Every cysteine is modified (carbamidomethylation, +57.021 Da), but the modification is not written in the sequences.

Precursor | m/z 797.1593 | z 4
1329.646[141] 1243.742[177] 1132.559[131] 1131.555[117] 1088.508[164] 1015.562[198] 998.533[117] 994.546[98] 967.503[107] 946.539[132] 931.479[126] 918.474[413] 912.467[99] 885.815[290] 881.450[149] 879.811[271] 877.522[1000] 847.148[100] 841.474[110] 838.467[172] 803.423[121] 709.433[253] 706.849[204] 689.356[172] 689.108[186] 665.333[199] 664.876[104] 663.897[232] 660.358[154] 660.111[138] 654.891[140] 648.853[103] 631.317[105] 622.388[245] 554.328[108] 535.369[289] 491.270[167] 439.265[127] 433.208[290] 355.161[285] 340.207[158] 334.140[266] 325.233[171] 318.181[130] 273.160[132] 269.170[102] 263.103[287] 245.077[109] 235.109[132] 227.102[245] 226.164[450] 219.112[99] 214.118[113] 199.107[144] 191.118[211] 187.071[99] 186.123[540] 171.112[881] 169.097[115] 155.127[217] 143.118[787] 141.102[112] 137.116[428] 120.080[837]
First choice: VAFDPEQK[Label:13C(6)15N(2)]PLHGVLK[Label:13C(6)15N(2)]T[Phospho]PTSS[Phospho]PASSPLVAK[Label:13C(6)15N(2)] [90%]; alternatively VAFDPEQK[Label:13C(6)15N(2)]PLHGVLK[Label:13C(6)15N(2)]T[Phospho]PTS[Phospho]SPASSPLVAK[Label:13C(6)15N(2)] [5%]
Too few site-determining ions to place the modification firmly.
Theoretical neutral mass: 3184.6037 Da
Precursor error: +1.4 ppm
Backbone bonds with an ion: 11 of 28
Observed mass: 3184.608 Da
Annotation for the first candidate: 155.13 is y1+ +K[Label:13C(6)15N(2)], 226.16 is y2+ +A, 325.23 is y3+ +V, 535.37 is y5+ +PL, 709.43 is y7+ +SS, 877.52 is y9+ +PA, 439.27 is y9++, 1131.56 is y11+ +SS[Phospho], 1329.65 is y13+ +PT, 665.33 is y13++, 918.47 is y25+++, 171.11 is b2+ +VA, 318.18 is b3+ +F, 433.21 is b4+ +D, 137.12 is y1-H2O+, 946.54 is y10-H3PO4+, 706.85 is y14-H3PO4++, 143.12 is a2+, 141.10 is int(PA-CO), 169.10 is int(PA), 191.12 is int(AF-CO), 199.11 is int(PT), 219.11 is int(AF), 227.10 is int(PE), 235.11 is int(FD-CO), 263.10 is int(FD), 334.14 is int(AFD), 355.16 is int(PEQ), 491.27 is int(PEQK[Label:13C(6)15N(2)]), 120.08 is F immonium, 1132.56 is y11+ M+1

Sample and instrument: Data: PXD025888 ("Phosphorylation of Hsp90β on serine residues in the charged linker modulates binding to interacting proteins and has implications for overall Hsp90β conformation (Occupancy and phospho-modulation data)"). Organism: Homo sapiens. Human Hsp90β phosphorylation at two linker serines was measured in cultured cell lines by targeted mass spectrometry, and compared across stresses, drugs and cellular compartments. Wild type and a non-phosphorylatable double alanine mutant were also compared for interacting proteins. Spectrometer: Orbitrap Fusion.